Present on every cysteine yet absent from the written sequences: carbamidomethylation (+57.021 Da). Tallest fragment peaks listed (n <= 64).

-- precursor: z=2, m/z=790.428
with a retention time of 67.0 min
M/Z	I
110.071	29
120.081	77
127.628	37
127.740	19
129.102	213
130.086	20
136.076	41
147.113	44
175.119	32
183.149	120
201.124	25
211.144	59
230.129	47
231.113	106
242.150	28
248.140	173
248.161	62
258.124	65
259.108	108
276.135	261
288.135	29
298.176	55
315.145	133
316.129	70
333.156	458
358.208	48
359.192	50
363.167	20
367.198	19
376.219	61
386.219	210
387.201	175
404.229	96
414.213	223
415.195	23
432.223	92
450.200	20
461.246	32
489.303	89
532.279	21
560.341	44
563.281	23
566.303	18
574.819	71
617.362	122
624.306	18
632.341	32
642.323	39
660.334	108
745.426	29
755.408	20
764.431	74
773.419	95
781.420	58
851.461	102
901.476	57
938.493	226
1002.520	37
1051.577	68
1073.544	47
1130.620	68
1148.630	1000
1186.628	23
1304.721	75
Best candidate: QFGVPLSSFGAIQTK (confidence 99%)
Calculated mass: 1578.8406 Da
Backbone bonds with an ion: 13 of 14
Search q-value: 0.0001
Precursor neutral mass: 1578.841 Da
Fragment assignments: 147.113 [y1 +K]; 248.161 [y2 +T]; 376.219 [y3 +Q]; 489.303 [y4 +I]; 560.341 [y5 +A]; 617.362 [y6 +G]; 764.431 [y7 +F]; 851.461 [y8 +S]; 938.493 [y9 +S]; 1051.577 [y10 +L]; 1148.630 [y11 +P]; 574.819 [y11++]; 1304.721 [y13 +GV]; 276.135 [b2 +QF]; 333.156 [b3 +G]; 432.223 [b4 +V]; 129.102 [y1-H2O]; 130.086 [y1-NH3]; 358.208 [y3-H2O]; 359.192 [y3-NH3]; 1130.620 [y11-H2O]; 566.303 [y11-NH3++]; 258.124 [b2-H2O]; 259.108 [b2-NH3]; 315.145 [b3-H2O]; 316.129 [b3-NH3]; 414.213 [b4-H2O]; 415.195 [b4-NH3]; 1073.544 [b11-H2O]; 1186.628 [b12-H2O]; 248.140 [a2]; 404.229 [a4]; 781.420 [p-H2O++]; 183.149 [int. PL-CO]; 201.124 [int. LS]; 211.144 [int. PL]; 242.150 [int. IQ]; 298.176 [int. PLS]; 363.167 [int. SFGA]; 532.279 [int. PLSSF]; 120.081 [imm F]

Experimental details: Proteins were proteolysed with trypsin. Which instrument and fragmentation? Orbitrap Exploris 480 and HCD.